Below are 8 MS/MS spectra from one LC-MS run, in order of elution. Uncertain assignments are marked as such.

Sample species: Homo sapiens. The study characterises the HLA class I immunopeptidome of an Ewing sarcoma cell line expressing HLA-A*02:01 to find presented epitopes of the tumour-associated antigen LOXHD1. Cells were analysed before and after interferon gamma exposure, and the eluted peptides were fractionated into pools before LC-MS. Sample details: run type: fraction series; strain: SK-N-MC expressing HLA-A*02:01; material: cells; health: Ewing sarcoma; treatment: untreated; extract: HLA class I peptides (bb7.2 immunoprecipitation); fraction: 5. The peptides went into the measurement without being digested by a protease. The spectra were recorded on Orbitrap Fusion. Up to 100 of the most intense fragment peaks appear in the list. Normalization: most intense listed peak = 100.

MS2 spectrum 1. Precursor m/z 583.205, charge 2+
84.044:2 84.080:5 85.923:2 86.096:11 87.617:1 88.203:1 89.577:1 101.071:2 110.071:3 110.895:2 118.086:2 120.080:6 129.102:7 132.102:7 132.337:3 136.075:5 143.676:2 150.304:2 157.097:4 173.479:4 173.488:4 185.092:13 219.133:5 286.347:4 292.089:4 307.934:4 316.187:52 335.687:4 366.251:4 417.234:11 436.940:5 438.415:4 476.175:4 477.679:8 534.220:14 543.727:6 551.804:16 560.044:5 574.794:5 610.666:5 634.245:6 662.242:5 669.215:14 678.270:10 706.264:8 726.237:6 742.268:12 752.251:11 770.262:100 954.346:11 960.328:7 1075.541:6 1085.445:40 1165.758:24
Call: no peptide assigned

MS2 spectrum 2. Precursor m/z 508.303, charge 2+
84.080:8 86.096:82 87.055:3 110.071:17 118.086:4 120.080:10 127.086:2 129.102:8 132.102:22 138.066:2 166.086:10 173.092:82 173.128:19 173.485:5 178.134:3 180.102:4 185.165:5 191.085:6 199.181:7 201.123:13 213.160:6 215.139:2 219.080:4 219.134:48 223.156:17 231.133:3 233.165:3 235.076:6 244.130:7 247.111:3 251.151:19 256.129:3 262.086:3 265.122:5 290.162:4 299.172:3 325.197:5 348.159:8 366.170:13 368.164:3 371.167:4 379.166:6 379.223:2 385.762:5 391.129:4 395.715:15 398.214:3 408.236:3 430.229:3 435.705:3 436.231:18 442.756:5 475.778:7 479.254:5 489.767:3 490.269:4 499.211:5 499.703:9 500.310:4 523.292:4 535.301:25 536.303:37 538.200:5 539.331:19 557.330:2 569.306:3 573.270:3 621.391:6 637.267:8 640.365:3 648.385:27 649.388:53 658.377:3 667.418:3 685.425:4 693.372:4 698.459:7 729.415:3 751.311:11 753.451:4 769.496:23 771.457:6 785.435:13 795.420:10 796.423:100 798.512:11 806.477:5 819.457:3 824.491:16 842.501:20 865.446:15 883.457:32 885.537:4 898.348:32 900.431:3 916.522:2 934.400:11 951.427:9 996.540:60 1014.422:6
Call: no confident match
A peptide near this m/z would explain some peaks: HIGQVIM[+15.9949]SI, charge 2, m/z 507.28; its peaks: y1 132.102, y2 219.134, b2 251.151, y3 366.170, b4 436.231, y4 479.254, b5 535.301, b6 648.385, b7 795.420

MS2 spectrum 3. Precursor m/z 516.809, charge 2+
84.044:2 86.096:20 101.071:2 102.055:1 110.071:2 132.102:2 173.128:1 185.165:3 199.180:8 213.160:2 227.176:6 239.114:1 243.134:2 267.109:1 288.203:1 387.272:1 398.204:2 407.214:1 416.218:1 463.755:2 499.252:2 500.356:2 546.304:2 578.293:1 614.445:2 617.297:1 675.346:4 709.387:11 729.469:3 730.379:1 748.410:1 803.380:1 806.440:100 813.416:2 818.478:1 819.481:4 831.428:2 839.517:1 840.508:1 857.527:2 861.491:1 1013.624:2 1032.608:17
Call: ILPPLTHEL, high
Matched intensity: 81%
Peak annotations:
y1: 132.102
y3: 398.204
y4: 499.252
y6: 709.387
y7: 806.440
b2: 227.176
y2-H2O: 243.134
a2: 199.180
precursor: 1032.608
int TH: 239.114
int HE: 267.109
int PPLTH: 546.304
int PLTHE: 578.293
int PPLTHE: 675.346
immonium E-H2O: 84.044
immonium L/I: 86.096
immonium E: 102.055
immonium H: 110.071

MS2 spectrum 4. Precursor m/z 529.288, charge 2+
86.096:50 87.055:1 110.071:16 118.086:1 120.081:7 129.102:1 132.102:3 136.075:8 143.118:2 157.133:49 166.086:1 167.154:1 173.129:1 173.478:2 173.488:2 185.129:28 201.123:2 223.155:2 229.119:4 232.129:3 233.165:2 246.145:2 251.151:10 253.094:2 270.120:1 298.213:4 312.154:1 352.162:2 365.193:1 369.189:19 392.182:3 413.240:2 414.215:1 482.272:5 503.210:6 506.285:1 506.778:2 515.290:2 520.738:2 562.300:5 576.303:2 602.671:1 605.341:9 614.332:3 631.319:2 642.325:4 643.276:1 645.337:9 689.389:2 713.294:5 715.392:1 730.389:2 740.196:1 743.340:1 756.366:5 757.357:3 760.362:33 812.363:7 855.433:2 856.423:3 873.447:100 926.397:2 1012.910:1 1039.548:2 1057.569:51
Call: IAIDWVAGNV, moderate
Peak annotations:
y1: 118.086
y2: 232.129
y6: 645.337
y7: 760.362
y8: 873.447
b2: 185.129
b3: 298.213
b4: 413.240
y7-NH3: 743.340
y8-H2O: 855.433
y8-NH3: 856.423
a2: 157.133
precursor: 1057.569
int ID-CO: 201.123
int ID: 229.119
int WVAG: 414.215
immonium L/I: 86.096
immonium N: 87.055

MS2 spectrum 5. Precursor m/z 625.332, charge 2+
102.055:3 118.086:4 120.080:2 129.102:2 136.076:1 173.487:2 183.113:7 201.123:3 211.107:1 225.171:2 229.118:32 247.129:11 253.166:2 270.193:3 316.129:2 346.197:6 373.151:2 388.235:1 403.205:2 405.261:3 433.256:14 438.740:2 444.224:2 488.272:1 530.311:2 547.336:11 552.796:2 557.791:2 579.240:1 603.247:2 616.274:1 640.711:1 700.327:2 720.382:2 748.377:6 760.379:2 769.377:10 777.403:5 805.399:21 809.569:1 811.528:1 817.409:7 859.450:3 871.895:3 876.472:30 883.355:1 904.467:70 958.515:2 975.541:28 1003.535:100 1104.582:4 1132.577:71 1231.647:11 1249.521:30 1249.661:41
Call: unknown

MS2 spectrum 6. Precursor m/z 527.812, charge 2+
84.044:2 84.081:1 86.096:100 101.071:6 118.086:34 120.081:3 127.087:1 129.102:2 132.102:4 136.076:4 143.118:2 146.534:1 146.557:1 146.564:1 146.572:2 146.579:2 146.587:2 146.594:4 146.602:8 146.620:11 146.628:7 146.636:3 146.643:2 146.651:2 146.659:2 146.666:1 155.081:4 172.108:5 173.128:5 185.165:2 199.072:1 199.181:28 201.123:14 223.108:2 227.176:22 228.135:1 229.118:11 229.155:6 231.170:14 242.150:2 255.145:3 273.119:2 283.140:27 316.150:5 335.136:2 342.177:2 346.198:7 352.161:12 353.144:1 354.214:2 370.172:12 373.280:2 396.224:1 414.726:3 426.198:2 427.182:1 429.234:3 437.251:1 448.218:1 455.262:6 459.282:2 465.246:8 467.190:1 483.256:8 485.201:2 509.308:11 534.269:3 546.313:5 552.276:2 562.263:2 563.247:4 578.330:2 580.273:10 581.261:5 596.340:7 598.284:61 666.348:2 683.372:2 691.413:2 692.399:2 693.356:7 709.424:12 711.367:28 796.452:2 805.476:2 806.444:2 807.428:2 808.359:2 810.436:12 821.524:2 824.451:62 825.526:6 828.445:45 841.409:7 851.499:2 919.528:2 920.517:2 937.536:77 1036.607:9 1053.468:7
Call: ILPGQSIDLV, high
Matched intensity: 73%
Peak annotations:
y1: 118.086
y2: 231.170
y3: 346.198
y4: 459.282
y5: 546.313
y8: 828.445
b2: 227.176
b5: 509.308
b6: 596.340
b7: 709.424
b8: 824.451
b9: 937.536
y8-H2O: 810.436
b6-H2O: 578.330
b7-H2O: 691.413
b7-NH3: 692.399
b8-H2O: 806.444
b8-NH3: 807.428
b9-H2O: 919.528
b9-NH3: 920.517
a2: 199.181
a8: 796.452
int PG-CO: 127.087
int PG: 155.081
int SI-CO: 173.128
int SI: 201.123
int ID: 229.118
int GQS: 273.119
int PGQ: 283.140
int SID: 316.150
int PGQS: 370.172
int LPGQ: 396.224
int SIDL: 429.234
int PGQSI: 483.256
int PGQSID: 598.284
immonium Q-NH3: 84.044
immonium L/I: 86.096
immonium Q: 101.071

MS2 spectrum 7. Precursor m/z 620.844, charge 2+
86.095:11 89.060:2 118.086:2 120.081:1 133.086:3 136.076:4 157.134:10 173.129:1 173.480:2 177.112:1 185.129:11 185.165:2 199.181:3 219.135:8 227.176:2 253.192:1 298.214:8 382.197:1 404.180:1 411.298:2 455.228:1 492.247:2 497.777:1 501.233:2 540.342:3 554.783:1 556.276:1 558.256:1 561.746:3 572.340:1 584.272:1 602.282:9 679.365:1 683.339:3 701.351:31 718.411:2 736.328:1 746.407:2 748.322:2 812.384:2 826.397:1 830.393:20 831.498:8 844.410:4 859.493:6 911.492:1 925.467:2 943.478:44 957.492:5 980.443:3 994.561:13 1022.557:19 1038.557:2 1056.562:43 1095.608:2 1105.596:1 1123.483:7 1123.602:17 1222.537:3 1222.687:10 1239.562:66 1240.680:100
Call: no confident match

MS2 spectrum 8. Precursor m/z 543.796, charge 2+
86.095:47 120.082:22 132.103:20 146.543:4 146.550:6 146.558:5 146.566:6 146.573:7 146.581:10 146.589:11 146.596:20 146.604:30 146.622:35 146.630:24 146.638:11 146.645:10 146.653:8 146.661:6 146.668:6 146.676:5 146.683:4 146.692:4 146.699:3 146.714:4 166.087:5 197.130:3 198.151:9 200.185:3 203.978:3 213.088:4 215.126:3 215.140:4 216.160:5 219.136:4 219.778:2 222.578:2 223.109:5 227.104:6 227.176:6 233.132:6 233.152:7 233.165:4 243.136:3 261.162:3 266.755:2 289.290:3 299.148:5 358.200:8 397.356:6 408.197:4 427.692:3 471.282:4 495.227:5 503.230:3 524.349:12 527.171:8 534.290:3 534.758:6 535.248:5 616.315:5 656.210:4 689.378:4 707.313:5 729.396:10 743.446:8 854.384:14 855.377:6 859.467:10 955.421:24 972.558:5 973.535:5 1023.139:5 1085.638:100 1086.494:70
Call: no reliable match